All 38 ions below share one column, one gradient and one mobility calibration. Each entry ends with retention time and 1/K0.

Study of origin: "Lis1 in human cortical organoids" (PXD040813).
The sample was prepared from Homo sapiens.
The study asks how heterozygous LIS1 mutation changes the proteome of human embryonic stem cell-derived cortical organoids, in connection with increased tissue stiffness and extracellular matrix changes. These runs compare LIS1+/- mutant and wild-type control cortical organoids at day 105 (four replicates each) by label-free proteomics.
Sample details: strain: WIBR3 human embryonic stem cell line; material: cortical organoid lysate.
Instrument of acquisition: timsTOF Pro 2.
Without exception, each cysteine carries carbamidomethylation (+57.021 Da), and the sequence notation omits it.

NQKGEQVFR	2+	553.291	6.6	0.850
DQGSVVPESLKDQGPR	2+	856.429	31.9	1.042
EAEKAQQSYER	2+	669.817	4.0	0.944
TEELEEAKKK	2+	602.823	2.7	0.885
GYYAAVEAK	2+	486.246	18.7	0.811
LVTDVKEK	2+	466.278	7.6	0.825
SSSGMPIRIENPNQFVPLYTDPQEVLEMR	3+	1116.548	83.5	1.048
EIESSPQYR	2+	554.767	13.3	0.844
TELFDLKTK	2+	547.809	19.2	0.871
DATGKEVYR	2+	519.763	5.5	0.816
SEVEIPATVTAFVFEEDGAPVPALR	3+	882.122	94.4	0.941
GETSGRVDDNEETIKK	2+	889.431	8.0	1.046
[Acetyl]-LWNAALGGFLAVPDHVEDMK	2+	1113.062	83.9	1.186
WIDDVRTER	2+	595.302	23.3	0.889
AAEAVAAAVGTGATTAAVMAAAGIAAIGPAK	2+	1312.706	94.8	1.365
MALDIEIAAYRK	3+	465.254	50.8	0.781
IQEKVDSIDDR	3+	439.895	15.9	0.743
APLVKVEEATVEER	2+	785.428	33.3	1.040
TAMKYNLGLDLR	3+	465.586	47.2	0.786
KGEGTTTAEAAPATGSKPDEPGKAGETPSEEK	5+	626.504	14.1	0.915
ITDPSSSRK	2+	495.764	2.3	0.783
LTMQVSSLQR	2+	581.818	35.3	0.870
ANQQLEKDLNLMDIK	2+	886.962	52.7	1.101
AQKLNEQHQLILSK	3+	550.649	18.5	0.796
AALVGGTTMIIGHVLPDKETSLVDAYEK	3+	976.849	70.6	1.068
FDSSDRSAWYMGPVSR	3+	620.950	47.3	0.779
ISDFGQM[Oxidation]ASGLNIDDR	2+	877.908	47.1	1.042
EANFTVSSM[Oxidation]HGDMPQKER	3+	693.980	18.4	0.866
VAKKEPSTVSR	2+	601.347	3.3	0.868
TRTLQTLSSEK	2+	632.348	11.8	0.890
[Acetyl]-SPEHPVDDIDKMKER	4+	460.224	48.7	0.754
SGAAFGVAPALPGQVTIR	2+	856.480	61.2	1.049
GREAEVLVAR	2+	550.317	15.2	0.870
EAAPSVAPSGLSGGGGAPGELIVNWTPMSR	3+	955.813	76.2	0.967
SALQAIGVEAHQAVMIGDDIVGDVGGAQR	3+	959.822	88.4	1.012
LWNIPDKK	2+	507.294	26.7	0.836
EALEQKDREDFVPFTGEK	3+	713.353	40.3	0.877
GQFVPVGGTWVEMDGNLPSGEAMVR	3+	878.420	74.6	0.985